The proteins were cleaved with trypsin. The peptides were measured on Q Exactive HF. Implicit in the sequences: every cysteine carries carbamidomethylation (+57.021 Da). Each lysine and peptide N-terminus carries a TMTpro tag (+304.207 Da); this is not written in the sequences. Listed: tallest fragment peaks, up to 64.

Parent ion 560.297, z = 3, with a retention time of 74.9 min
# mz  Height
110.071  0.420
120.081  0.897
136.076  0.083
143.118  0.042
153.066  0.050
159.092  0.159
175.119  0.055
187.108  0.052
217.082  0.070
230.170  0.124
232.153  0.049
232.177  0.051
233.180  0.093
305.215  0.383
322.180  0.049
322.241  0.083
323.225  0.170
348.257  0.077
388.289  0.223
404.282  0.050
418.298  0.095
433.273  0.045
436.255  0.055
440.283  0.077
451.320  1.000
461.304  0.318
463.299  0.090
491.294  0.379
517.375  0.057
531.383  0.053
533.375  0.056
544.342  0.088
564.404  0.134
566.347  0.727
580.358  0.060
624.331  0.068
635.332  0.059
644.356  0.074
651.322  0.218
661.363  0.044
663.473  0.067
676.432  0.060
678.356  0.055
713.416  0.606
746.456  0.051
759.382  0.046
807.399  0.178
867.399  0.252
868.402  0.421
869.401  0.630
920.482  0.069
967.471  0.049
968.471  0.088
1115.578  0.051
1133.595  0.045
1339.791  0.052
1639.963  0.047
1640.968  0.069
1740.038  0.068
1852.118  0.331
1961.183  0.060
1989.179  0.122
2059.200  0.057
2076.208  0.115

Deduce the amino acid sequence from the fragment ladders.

Precursor m/z = 560.297, charge = 3+, neutral mass = 1677.869 Da.

y ladder (C-terminus first), start = water + proton (19.018):
y1 451.320: +432.302 = K(+304.21)
y2 566.347: +115.027 = D
y3 713.416: +147.069 = F
MH+ minus the last y ion: 965.46 = a stretch that the mass alone does not identify

Here is the b series, read from the N-terminus and starting from a proton (1.007):
b1 491.294: +490.287 = W with the terminal +304.21
b2 651.322: +160.028 = C(+57.02)
b4 867.399: +216.077 = perhaps D + T, or E + S (order unknown)

b 867.399 plus y 713.416 differs from the neutral mass plus two protons by 99.07 = V

Together the steps give WC(216.077 Da)VFDK, with each open stretch written as its mass.

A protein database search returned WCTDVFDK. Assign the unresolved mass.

Gap 216.077 -> TD (216.075)
The peptide's calculated mass is 1677.868 Da.

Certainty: confident, 99%
Identified fragments:
y1 +K 451.320
y2 +D 566.347
y3 +F 713.416
b1 +W 491.294
b2 +C 651.322
b4 +TD 867.399
a1 463.299
TD internal 217.082
imm(F) 120.081
imm(W) 159.092
tag ion 305.215